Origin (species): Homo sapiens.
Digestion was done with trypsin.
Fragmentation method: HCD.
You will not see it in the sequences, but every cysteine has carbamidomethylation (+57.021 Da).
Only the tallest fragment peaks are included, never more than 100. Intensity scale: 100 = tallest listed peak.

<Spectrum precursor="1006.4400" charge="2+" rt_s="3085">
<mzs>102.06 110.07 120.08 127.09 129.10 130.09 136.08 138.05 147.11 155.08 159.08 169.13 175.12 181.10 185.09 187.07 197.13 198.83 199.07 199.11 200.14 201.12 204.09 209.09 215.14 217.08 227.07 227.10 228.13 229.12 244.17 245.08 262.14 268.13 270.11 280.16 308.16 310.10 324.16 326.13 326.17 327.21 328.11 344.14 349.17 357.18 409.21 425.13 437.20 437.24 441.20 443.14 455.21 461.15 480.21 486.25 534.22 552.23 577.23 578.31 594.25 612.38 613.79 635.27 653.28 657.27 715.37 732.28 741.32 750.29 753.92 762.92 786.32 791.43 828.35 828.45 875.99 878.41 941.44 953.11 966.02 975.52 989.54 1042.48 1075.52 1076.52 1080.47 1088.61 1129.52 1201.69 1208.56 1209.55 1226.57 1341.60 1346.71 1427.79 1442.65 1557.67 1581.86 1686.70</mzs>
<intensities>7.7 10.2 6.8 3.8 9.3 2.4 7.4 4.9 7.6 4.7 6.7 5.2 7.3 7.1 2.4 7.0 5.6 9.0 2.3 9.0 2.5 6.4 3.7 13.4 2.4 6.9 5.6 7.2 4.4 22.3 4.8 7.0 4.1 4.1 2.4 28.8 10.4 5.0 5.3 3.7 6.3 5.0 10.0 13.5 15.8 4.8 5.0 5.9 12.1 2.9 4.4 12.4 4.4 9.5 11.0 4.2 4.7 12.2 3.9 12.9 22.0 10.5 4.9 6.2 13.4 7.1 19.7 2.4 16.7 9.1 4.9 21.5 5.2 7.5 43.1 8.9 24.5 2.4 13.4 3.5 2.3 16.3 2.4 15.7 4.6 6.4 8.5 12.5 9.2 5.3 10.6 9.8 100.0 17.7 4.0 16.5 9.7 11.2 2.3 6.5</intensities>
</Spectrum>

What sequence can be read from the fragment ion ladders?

Converting the precursor at m/z 1006.4400 (2+) to neutral mass gives 2010.865 Da.

From a start of water plus a proton (19.018), the y ions read from the C-terminal end:
y1 147.11: +128.09 = K
y2 262.14: +115.03 = D
y3 349.17: +87.03 = S
y4 480.21: +131.04 = M
y5 594.25: +114.04 = N
y6 741.32: +147.07 = F
y7 828.35: +87.03 = S
y8 941.44: +113.09 = L/I
y9 1042.48: +101.04 = T
y10 1129.52: +87.04 = S
y11 1226.57: +97.05 = P
y12 1341.60: +115.03 = D
y13 1442.65: +101.05 = T
y14 1557.67: +115.02 = D
y15 1686.70: +129.03 = E
The whole peptide (MH+) lies 325.17 above the last y ion, matching a gap of unknown composition

b series, read from the N-terminus, starting from a proton (1.007):
b2 227.10: +226.09 = possibly E + P
b3 326.17: +99.07 = V
b4 455.21: +129.04 = E
b? 786.32: +331.11 = a gap of unknown composition

These singly charged ions give only part of the sequence: {226.09}VEDTDPSTLSFNMSDK. Any L could be I.

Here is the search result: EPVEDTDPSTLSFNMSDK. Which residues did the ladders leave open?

EP accounts for the 226.09 gap (calc. 226.095).
The whole peptide comes to 2010.873 Da, against 2010.865 measured.

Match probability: 99%
Labelled peaks:
  102.06 a1
  120.08 Imm-F
  129.10 y1-18
  130.09 y1-17
  147.11 y1
  169.13 PV-28 internal
  185.09 PS internal
  197.13 PV internal
  199.07 DT-18 internal
  199.11 a2
  201.12 LS internal
  209.09 b2-18
  215.14 TL internal
  217.08 DT internal
  227.07 ED-18 internal
  227.10 b2
  229.12 VE internal
  245.08 ED internal
  262.14 y2
  308.16 b3-18
  326.13 VED-18 internal
  326.17 b3
  344.14 VED internal
  349.17 y3
  437.20 b4-18
  441.20 PVED internal
  455.21 b4
  461.15 EDTD internal
  480.21 y4
  486.25 PSTLS internal
  552.23 b5-18
  577.23 y5-17
  594.25 y5
  613.79 y11(2+)
  653.28 b6-18
  657.27 PVEDTD internal
  741.32 y6
  786.32 b7
  828.35 y7
  941.44 y8
  1042.48 y9
  1129.52 y10
  1208.56 y11-18
  1209.55 y11-17
  1226.57 y11
  1341.60 y12
  1442.65 y13
  1557.67 y14
  1686.70 y15